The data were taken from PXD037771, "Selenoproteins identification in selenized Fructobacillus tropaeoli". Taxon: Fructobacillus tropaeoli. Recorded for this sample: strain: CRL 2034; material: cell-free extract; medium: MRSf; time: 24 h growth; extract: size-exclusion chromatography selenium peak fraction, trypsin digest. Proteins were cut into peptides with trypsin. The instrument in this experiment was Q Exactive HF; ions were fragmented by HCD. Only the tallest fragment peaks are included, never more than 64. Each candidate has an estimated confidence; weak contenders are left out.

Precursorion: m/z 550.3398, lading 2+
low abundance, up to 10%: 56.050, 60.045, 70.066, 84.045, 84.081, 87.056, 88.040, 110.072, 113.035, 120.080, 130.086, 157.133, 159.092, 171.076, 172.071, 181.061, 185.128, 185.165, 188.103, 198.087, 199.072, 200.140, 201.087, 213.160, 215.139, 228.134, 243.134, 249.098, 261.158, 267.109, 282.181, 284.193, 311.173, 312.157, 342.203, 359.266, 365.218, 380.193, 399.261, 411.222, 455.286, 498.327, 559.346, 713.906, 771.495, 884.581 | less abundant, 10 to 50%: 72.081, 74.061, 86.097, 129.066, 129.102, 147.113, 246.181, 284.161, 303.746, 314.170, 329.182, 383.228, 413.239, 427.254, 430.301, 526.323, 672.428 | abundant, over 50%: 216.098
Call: TNLVLEAIVK
Probability correct: 99%
Modifications: none; Molecular formula: C50H90N12O15; Explained intensity: 75%; Cleavages seen: 8 of 9; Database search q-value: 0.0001; Protein: Trigger factor (tig, A0A3F3GZ32); Location: 363-372; Observed mass: 1098.665 Da; Order not fixed by the main ion series: T1-N2
Ion assignments: immonium V = 72.081; a1 = 74.061; immonium E-H2O = 84.045; immonium K-NH3 = 84.081; immonium L/I = 86.097; immonium N = 87.056; y1-H2O = 129.102; y1-NH3 = 130.086; y1 = 147.113; int(AI-CO) = 157.133; int(AI) = 185.128; int(LV-CO) = 185.165; a2 = 188.103; b2-H2O = 198.087; b2-NH3 = 199.072; int(NL-CO) = 200.140; int(EA) = 201.087; int(LV) = 213.160; int(LE-CO) = 215.139; b2 = 216.098; int(NL) = 228.134; int(LE) = 243.134; y2 = 246.181; b3-H2O = 311.173; b3-NH3 = 312.157; int(LEA) = 314.170; b3 = 329.182; int(VLE) = 342.203; y3 = 359.266; b4-NH3 = 411.222; int(VLEA) = 413.239; int(LEAI) = 427.254; y4 = 430.301; int(LVLE) = 455.286; y5 = 559.346; y6 = 672.428; y7 = 771.495; y8 = 884.581